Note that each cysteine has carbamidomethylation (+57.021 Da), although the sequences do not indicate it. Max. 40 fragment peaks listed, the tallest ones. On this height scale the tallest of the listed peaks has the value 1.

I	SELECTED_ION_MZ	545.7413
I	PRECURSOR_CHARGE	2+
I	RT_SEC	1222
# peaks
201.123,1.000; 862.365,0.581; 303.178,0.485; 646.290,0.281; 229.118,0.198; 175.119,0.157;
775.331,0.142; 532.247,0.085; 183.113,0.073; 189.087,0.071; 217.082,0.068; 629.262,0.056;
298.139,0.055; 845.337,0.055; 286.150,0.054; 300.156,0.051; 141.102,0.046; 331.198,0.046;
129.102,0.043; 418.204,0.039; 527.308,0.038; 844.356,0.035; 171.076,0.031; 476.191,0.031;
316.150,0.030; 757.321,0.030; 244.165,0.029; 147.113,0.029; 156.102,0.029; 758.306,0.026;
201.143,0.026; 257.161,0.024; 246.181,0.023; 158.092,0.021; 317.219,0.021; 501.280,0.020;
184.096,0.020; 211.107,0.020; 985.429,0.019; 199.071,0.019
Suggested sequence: DLSENNDQR
Assignment confidence: 99%
Theoretical neutral mass: 1089.4687 Da
Error: -0.6 ppm
Backbone bonds with an ion: 7 of 8
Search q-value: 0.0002
Organism: Homo sapiens
Precursor neutral mass: 1089.468 Da
Residues the ladder does not order: D1-L2
Matched peaks: y1 (175.119), y2 (303.178), y3 (418.204), y4 (532.247), y5 (646.290), y6 (775.331), y7 (862.365), b2 (229.118), b3 (316.150), y1-NH3 (158.092), y2-NH3 (286.150), y5-NH3 (629.262), y6-H2O (757.321), y6-NH3 (758.306), y7-H2O (844.356), y7-NH3 (845.337), b2-H2O (211.107), b3-H2O (298.139), a2 (201.123), internal-SE-CO (189.087), internal-SE-H2O (199.071), internal-SE (217.082)

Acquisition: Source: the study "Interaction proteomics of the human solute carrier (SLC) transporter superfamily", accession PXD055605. The biological source of the sample is Homo sapiens. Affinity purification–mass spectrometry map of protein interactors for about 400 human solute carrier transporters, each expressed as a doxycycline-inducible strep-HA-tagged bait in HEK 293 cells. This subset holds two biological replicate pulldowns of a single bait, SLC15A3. The sample: strain: HEK 293 Jump In T-REx; material: cells; genotype: overexpression of strep-HA-tagged SLC15A3; treatment: doxycycline induction; dose: 1 µg/mL doxycycline; time: 24 h induction; medium: high-glucose DMEM with 10% FBS; extract: StrepTactin affinity purification. Peptides were produced with trypsin as the protease. Spectra from Q Exactive, fragmentation method HCD.